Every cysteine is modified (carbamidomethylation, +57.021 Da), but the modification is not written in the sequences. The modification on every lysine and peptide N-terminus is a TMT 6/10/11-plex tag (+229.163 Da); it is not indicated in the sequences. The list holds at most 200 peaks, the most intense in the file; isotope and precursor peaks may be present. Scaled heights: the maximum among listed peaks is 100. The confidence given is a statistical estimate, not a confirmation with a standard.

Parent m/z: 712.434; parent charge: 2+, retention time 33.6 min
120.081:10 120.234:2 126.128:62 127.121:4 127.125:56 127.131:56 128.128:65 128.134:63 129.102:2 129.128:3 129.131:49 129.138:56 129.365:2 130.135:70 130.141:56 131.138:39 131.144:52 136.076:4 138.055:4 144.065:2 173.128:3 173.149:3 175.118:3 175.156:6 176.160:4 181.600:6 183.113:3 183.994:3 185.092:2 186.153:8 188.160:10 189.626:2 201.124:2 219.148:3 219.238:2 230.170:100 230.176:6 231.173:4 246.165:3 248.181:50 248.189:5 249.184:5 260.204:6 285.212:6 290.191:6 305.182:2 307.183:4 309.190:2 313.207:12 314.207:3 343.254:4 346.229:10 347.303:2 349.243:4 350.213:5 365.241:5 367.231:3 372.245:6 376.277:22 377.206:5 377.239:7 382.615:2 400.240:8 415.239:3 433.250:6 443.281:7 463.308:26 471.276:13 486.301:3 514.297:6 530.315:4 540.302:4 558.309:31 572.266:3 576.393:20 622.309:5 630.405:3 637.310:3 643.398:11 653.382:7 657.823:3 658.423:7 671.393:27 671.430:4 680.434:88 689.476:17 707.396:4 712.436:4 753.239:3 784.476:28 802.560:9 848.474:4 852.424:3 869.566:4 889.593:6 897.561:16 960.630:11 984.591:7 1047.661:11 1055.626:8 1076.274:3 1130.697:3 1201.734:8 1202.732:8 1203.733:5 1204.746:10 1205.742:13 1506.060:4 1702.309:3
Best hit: M(+15.99)SASILLSK
Certainty: 0.99
Runners-up: none found
Formula: C57[13C]8H116N12[15N]2O18S
Matched intensity: 73%
Backbone bonds with an ion: 8 of 8
Ion assignments: 230.170 -> whole tag | 680.434 -> p-CH4SO++ | 130.135 -> tag reporter | 128.128 -> tag reporter | 128.134 -> tag reporter | 126.128 -> tag reporter | 130.141 -> tag reporter | 129.138 -> tag reporter | 127.125 -> tag reporter | 127.131 -> tag reporter | 131.144 -> tag reporter | 129.131 -> tag reporter | 131.138 -> tag reporter | 558.309 -> b4-CH4SO | 784.476 -> b6-CH4SO | 671.393 -> b5-CH4SO | 463.308 -> y2 | 376.277 -> y1 | 576.393 -> y3 | 689.476 -> y4 | 897.561 -> b7-CH4SO | 471.276 -> b3-CH4SO | 960.630 -> y7 | 1047.661 -> y8 | 802.560 -> y5 | 400.240 -> b2-CH4SO | 984.591 -> b8-CH4SO | 889.593 -> y6 | 377.206 -> b1 | 622.309 -> b4 | 231.173 -> whole tag iso1 | 848.474 -> b6 | 712.436 -> p++ | 127.121 -> tag reporter | 129.128 -> tag reporter

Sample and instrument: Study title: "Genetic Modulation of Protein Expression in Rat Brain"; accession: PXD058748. Source organism: Rattus norvegicus. Conditions of this sample: material: whole brain. Enzyme: trypsin. MS/MS on Orbitrap Fusion, fragmentation by HCD.